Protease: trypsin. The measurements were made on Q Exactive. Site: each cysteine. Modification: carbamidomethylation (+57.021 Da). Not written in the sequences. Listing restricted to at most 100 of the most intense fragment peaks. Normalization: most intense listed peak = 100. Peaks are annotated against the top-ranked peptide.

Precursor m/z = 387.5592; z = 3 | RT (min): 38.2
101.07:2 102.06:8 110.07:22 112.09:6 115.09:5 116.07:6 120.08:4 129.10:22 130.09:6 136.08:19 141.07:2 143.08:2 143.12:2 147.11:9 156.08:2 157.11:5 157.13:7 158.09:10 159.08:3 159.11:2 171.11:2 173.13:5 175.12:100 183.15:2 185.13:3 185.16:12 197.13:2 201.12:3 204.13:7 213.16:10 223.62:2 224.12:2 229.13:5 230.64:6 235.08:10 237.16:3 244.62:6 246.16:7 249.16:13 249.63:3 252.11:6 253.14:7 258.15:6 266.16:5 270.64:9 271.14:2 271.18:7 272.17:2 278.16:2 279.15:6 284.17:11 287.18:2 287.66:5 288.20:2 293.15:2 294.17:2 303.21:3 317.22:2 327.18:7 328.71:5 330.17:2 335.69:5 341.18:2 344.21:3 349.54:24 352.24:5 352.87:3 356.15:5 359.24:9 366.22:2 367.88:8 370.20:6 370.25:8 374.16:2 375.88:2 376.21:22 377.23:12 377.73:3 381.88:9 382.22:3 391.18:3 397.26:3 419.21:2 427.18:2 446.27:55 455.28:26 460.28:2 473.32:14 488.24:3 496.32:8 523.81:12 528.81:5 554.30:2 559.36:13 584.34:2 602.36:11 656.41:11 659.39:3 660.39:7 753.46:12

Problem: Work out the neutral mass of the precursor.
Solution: Applying (m/z − 1.00728) × 3 yields 1159.656 Da.

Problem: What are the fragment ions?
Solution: 175.12 (y1 +R), 246.16 (y2 +A), 359.24 (y3 +L), 446.27 (y4 +S), 559.36 (y5 +L), 656.41 (y6 +P), 328.71 (y6++), 753.46 (y7 +P), 377.23 (y7++), 455.28 (y8++ +R), 523.81 (y9++ +H), 349.54 (y9+++), 252.11 (b2 +NH), 253.14 (b4++ +RP), 157.11 (y1-H2O), 158.09 (y1-NH3), 229.13 (y2-NH3), 271.18 (y5-H2O++), 235.08 (b2-NH3), 391.18 (b3-NH3), 488.24 (b4-NH3), 244.62 (b4-NH3++), 293.15 (b5-NH3++), 224.12 (a2), 381.88 (parent-NH3+++), 157.13 (int(LA-CO)), 173.13 (int(LS-CO)), 185.13 (int(LA)), 201.12 (int(LS)), 110.07 (imm H), 112.09 (imm R-NH3)

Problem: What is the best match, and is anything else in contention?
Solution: NHRPPLSLAR
ID confidence: very strong, 99%